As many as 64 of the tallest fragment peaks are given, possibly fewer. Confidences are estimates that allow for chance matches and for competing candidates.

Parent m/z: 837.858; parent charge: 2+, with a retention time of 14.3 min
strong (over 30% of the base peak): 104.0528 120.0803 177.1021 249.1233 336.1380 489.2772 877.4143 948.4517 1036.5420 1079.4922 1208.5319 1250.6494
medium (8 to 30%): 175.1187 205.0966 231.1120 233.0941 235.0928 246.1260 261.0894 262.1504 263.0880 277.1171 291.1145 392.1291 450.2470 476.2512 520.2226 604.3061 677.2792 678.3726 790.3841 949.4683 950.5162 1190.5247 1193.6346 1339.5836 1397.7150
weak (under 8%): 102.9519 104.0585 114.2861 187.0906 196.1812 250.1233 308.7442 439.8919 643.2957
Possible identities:
1. GFMMEMASWDGGISR (confidence 99%)
Calculated monoisotopic mass: 1673.7000 Da; Explained intensity: 67%; Bond coverage: 11 of 14; Observed mass: 1673.701 Da
Assigned peaks: {"175.1187": "y1", "262.1504": "y2", "489.2772": "y5", "604.3061": "y6", "790.3841": "y7", "877.4143": "y8", "948.4517": "y9", "1079.4922": "y10", "1208.5319": "y11", "1339.5836": "y12", "205.0966": "b2", "336.1380": "b3", "1190.5247": "y11-H2O", "177.1021": "a2", "233.0941": "internal-ME-CO", "235.0928": "internal-MM-CO", "261.0894": "internal-ME", "263.0880": "internal-MM", "392.1291": "internal-MME", "104.0528": "imm(M)", "120.0803": "imm(F)"}

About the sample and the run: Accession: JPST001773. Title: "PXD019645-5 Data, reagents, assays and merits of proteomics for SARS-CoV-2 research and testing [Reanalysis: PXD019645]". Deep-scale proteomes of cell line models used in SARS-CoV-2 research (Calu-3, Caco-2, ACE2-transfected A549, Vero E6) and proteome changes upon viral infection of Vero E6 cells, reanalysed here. The proteins underwent trypsin digestion. Spectra were acquired on Orbitrap Fusion Lumos.